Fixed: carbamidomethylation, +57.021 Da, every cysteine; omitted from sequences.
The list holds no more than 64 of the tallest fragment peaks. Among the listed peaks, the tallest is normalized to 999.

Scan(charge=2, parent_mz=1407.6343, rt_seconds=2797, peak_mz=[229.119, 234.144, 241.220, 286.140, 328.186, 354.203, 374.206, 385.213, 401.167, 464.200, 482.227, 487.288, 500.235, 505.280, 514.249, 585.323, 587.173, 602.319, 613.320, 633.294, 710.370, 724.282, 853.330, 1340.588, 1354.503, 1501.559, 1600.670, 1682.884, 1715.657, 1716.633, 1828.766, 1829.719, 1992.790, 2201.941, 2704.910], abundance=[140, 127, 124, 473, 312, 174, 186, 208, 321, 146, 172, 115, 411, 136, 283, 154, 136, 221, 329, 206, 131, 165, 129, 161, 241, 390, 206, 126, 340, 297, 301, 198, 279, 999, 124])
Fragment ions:
229.119 → int DL
234.144 → y2
286.140 → b3
328.186 → int DLV
374.206 → int PLY
385.213 → b4
464.200 → y4
482.227 → b5-H2O
487.288 → int IPLY
500.235 → b5
585.323 → a6
602.319 → int PLYLD
613.320 → b6
710.370 → b7
724.282 → y6
853.330 → y7
1354.503 → y11
1501.559 → y12
1715.657 → y14
1828.766 → y15
2201.941 → y18
First choice: GDLVDIPLYLDVFEENEEMEDDSK - high, 99%
PTMs: none | Error: +2.3 ppm

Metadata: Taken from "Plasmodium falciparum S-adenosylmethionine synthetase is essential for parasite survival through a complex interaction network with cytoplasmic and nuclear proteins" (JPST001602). Sample details: organism: Plasmodium falciparum; strain: NF54; extract: streptavidin pull-down of biotinylated proteins; method: nanoLC-MS/MS Orbitrap Exploris 480 DDA positive mode. Digestion: trypsin. Fragmentation was carried out by HCD.